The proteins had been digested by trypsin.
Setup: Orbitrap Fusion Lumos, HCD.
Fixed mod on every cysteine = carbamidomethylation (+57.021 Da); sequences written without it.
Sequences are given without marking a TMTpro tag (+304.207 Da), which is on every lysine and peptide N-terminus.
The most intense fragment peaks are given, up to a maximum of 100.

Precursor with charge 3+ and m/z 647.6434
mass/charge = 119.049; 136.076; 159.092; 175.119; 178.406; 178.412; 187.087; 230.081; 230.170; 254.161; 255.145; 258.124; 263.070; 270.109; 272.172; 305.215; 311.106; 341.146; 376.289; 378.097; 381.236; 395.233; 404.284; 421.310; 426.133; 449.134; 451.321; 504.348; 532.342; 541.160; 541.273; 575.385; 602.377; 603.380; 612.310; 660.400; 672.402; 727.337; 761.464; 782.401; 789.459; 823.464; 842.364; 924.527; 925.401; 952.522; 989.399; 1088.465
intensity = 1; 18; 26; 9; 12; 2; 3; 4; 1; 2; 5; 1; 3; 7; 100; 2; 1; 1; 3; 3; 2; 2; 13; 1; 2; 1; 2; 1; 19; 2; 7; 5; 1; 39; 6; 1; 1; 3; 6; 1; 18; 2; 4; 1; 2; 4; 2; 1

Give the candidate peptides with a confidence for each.
VQAWYM[Oxidation]DDAPGDPR
Reliability: 0.99
Competing matches: none found

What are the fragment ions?
175.119 y1, 272.172 y2, 541.273 y5, 612.310 y6, 727.337 y7, 842.364 y8, 989.399 y9, 404.284 b1, 532.342 b2, 603.380 b3, 789.459 b4, 952.522 b5, 254.161 y2-H2O, 255.145 y2-NH3, 925.401 y9-CH4SO, 1088.465 y10-CH4SO, 376.289 a1, 504.348 a2, 575.385 a3, 761.464 a4, 924.527 a5, 258.124 internal-AW, 263.070 internal-M[Oxidation]D, 270.109 internal-PGD, 311.106 internal-YM[Oxidation], 341.146 internal-DAPG, 378.097 internal-M[Oxidation]DD, 426.133 internal-YM[Oxidation]D, 449.134 internal-M[Oxidation]DDA, 541.160 internal-YM[Oxidation]DD, 136.076 imm Y, 159.092 imm W, 305.215 intact tag

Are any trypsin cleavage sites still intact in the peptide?
Missed cleavages: none.

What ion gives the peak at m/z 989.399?
Ion: y9. m/z: 989.399. Corresponds to the last 9 residues (MDDAPGDPR), charge 1+.